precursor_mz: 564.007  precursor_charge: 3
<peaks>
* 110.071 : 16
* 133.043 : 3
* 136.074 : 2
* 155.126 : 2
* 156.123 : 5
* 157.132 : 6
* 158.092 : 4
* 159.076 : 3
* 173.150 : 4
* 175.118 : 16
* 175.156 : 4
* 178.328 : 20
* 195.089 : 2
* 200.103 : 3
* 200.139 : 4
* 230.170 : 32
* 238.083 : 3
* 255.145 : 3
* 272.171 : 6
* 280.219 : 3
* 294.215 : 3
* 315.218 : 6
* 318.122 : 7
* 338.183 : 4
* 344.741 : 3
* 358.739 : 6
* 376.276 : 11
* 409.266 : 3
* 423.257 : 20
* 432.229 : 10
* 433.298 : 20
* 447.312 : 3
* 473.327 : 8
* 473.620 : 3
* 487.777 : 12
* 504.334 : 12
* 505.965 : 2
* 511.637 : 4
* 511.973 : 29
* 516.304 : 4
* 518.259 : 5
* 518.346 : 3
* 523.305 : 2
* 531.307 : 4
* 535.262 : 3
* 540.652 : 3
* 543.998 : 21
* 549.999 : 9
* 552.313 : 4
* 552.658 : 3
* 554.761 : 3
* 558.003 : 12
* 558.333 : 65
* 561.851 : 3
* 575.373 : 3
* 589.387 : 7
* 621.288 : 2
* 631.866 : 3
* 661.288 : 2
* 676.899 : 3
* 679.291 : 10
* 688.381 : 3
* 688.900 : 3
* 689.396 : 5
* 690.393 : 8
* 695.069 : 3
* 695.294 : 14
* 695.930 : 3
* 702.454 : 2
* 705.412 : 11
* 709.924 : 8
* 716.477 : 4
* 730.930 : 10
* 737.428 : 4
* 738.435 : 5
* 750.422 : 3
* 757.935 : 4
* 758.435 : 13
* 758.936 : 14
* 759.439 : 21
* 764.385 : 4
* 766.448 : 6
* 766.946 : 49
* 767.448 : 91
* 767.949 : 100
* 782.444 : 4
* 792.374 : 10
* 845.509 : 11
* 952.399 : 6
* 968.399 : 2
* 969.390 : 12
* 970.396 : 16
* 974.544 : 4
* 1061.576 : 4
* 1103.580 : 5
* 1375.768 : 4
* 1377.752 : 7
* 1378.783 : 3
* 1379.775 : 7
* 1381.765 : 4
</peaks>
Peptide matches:
* [+229.1629]-K[+229.1629]EESEK[+229.1629]PR (confident)
Modifications: a TMT 6/10/11-plex tag on the N-terminus, a TMT 6/10/11-plex tag on K1 and a TMT 6/10/11-plex tag on K6; Elemental formula: C65[13C]12H131N16[15N]3O22; Theoretical neutral mass: 1689.0030 Da; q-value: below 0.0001; Source protein: Chromobox protein homolog 1 (CBX1, P83916); Species: Homo sapiens; Precursor neutral mass: 1688.999 Da; Stretches of unproven order: S4-E5
Assignments: y1-NH3 158.092; y1 175.118; whole tag 230.170; y2-NH3 255.145; y2 272.171; b1++ 294.215; y3++ 315.218; b2++ 358.739; b3++ 423.257; y6++ 487.777; b5++ 531.307; parent-H2O+++ 558.003; parent-NH3+++ 558.333; b6++ 709.924; b2 716.477; b3 845.509; y6 974.544; b5 1061.576; y7 1103.580

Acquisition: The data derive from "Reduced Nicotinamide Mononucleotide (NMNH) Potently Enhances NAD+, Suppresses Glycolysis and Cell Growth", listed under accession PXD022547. The sample under study is from Homo sapiens. The proteins had been digested by trypsin. Instrument and fragmentation method: Orbitrap Fusion Lumos, HCD.